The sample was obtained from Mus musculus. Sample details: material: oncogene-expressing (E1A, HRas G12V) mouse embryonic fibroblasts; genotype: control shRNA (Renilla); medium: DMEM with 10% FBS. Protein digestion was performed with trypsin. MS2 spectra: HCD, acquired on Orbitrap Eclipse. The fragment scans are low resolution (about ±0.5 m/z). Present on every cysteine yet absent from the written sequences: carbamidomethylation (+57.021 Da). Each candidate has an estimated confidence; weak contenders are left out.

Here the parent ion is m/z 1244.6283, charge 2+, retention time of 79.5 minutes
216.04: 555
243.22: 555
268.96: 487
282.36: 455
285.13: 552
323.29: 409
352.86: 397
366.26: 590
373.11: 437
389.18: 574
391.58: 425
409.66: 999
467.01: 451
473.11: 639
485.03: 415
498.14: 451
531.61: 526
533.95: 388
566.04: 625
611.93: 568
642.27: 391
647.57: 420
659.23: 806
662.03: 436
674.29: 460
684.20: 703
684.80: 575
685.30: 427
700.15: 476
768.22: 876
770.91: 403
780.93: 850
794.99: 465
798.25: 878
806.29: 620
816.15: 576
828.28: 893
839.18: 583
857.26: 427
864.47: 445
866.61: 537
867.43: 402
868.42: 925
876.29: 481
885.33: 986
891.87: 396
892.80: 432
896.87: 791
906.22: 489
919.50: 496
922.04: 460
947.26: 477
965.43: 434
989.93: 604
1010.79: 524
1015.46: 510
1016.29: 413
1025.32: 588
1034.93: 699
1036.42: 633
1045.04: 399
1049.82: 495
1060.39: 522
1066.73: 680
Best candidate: LAHSLFESIMSTQASSNPNNVLK
Estimated confidence: weak, 50%
Observed mass: 2487.242 Da
Peak identities: y4 473.11 | y6 684.20 | y7 or b7 798.25 | y8 or b8 885.33